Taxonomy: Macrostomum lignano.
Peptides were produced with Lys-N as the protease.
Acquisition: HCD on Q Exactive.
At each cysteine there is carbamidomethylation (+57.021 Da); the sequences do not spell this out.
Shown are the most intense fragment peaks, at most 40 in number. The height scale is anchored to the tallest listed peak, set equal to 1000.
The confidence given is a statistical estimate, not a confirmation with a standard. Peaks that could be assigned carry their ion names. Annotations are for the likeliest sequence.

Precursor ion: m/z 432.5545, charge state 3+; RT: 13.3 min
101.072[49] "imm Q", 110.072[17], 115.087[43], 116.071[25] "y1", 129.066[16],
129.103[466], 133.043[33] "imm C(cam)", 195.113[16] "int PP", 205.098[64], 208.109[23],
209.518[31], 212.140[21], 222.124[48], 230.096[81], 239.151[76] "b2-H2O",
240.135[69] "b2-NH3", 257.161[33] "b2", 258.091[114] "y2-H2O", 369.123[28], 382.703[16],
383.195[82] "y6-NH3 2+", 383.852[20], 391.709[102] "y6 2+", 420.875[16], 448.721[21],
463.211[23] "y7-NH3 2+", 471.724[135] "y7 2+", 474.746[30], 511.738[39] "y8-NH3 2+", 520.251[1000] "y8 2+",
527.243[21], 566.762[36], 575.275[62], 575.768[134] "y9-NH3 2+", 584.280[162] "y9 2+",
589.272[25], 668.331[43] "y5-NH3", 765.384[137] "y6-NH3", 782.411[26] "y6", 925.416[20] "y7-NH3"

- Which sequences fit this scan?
  KQPCPPRRCP (very strong)

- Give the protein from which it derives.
  VWFA domain-containing protein (A0A1I8JFZ9), residues 1442 to 1451; number of other genes with the same peptide: 8.

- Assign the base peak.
  That's y8 2+ at m/z 520.251, in other words the last 8 residues (PCPPRRCP), charge 2+.